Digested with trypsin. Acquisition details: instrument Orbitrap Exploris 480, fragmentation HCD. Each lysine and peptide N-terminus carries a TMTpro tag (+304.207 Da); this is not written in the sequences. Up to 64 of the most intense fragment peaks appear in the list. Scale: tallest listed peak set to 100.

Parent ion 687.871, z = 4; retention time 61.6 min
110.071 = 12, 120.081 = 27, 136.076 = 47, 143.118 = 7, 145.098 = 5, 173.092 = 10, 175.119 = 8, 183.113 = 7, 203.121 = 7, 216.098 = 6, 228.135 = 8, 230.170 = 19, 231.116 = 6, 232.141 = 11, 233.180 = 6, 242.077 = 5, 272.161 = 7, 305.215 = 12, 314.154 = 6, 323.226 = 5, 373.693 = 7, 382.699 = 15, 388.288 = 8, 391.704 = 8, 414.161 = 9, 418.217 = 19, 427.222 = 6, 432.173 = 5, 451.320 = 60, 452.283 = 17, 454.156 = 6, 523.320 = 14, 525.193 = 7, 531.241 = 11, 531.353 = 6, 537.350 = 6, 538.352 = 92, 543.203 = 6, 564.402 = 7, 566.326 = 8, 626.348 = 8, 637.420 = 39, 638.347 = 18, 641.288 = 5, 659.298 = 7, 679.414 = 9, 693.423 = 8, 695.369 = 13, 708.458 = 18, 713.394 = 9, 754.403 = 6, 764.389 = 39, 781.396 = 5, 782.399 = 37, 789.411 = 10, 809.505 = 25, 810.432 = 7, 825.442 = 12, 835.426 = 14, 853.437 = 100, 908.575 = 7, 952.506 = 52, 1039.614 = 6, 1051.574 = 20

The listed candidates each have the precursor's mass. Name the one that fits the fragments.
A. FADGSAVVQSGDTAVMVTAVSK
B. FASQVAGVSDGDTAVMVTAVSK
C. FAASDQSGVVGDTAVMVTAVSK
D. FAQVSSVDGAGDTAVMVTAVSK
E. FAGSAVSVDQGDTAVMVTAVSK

Choice A (FADGSAVVQSGDTAVMVTAVSK). Looking at matched b and y ions, we get 16 for A, 10 for B, 10 for C, 10 for D and 10 for E.

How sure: 0.99
Fragment matches:
- imm. F, 120.081
- int TA-CO, 145.098
- int TA, 173.092
- int VM-CO, 203.121
- int QS, 216.098
- int VQ, 228.135
- int VM, 231.116
- int TAV, 272.161
- intact tag, 305.215
- y(1), 451.320
- b(1), 452.283
- b(2), 523.320
- y(2), 538.352
- y(3), 637.420
- b(3), 638.347
- b(4), 695.369
- y(4), 708.458
- y(11)++, 713.394
- a(5), 754.403
- b(5)-H2O, 764.389
- b(5), 782.399
- y(5), 809.505
- a(6), 825.442
- b(6)-H2O, 835.426
- b(6), 853.437
- y(6), 908.575
- b(7), 952.506
- y(7), 1039.614
- b(8), 1051.574